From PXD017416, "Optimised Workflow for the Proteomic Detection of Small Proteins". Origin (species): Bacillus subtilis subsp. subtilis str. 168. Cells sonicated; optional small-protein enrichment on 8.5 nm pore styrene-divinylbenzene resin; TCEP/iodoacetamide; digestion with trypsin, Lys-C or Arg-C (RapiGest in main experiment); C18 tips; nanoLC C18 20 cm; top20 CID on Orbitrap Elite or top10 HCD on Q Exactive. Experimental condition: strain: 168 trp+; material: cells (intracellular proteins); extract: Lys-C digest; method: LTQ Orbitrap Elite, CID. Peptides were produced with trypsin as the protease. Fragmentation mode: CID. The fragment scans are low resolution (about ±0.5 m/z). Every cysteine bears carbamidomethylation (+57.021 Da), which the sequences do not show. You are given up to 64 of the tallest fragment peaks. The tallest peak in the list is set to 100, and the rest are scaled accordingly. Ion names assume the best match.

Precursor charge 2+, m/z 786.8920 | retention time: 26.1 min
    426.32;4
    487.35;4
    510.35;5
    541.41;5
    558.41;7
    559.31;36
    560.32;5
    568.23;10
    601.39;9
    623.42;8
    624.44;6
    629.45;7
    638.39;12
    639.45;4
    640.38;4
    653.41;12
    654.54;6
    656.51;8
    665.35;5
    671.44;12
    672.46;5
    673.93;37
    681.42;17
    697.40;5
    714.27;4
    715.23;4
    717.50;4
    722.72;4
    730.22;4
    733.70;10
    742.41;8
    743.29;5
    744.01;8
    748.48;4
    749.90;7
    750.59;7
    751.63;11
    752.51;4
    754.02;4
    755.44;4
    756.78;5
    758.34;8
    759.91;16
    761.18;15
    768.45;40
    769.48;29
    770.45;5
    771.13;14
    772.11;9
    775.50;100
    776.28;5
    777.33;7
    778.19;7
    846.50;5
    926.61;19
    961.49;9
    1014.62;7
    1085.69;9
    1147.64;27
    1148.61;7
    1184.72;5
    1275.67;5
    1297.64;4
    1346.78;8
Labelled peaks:
717.50 y6
846.50 y7 +E
961.49 y8 +D
1147.64 y10 +GE
1275.67 y11 +Q
638.39 y11 2+
1346.78 y12 +A
673.93 y12 2+
426.32 b4
1184.72 b11
1297.64 b12 +L
1085.69 a10
1148.61 y10 13C
Putative peptide: LIAQGEDEQEALEK
Estimated confidence: almost certain
Monoisotopic mass: 1571.7679 Da; Matched intensity: 20%; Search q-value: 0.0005; Taxon: Bacillus subtilis; Observed mass: 1571.769 Da; Peptide ends: one end was not made by the enzyme